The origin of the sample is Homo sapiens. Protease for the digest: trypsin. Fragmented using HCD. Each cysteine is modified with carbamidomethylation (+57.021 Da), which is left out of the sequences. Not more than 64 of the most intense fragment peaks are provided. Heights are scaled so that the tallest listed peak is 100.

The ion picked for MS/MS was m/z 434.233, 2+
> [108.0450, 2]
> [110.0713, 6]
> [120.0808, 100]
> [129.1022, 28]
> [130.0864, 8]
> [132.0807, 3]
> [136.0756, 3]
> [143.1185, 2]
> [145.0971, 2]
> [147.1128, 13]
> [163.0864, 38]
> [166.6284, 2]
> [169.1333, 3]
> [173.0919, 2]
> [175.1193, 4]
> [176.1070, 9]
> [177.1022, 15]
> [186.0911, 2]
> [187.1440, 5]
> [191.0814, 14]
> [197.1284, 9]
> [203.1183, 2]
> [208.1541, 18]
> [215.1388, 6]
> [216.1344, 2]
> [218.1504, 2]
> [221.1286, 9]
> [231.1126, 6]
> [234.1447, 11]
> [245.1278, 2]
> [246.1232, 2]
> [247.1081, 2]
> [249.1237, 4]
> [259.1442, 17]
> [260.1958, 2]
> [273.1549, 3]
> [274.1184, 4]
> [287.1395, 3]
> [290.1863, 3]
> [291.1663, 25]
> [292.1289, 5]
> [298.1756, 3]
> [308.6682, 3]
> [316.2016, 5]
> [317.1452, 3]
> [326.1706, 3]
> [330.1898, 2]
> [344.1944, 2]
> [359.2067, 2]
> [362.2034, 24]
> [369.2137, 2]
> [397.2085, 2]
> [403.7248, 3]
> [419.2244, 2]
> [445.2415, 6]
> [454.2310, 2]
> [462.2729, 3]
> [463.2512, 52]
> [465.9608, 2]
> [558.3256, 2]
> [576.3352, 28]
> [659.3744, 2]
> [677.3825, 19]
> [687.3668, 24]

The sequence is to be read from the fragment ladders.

The precursor, m/z 434.233 with charge state 2+, has neutral mass 866.451 Da.

Stepping through the y ions from the C-terminus, beginning from water plus a proton (19.018):
y1 147.1128: +128.0950 = K
y2 234.1447: +87.0319 = S
y3 291.1663: +57.0216 = G
y4 362.2034: +71.0371 = A
y5 463.2512: +101.0478 = T
y6 576.3352: +113.0840 = L/I
y7 677.3825: +101.0473 = T
Gap between the last y ion and the whole peptide (MH+): 190.08 = F with the terminal +43.01

b ladder as read from the N-terminus, with a proton (1.007) as the base:
b1 191.0814: +190.0741 = F with the terminal +43.01
b2 292.1289: +101.0475 = T

matched_peptide = [Carbamyl]-FTITAGSK; calculated_mass = 866.450 Da. Telling L from I takes more than these masses.

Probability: 99%
Annotation: 120.0808 is imm(F), 129.1022 is y1-H2O, 130.0864 is y1-NH3, 147.1128 is y1, 163.0864 is a1, 173.0919 is y4-NH3(2+), 187.1440 is internal-TI-CO, 191.0814 is b1, 197.1284 is internal-TI-H2O, 215.1388 is internal-TI, 216.1344 is y2-H2O, 234.1447 is y2, 273.1549 is y3-H2O, 274.1184 is b2-H2O, 291.1663 is y3, 292.1289 is b2, 317.1452 is internal-TAGS, 330.1898 is y7-H2O(2+), 344.1944 is y4-H2O, 362.2034 is y4, 445.2415 is y5-H2O, 463.2512 is y5, 558.3256 is y6-H2O, 576.3352 is y6, 659.3744 is y7-H2O, 677.3825 is y7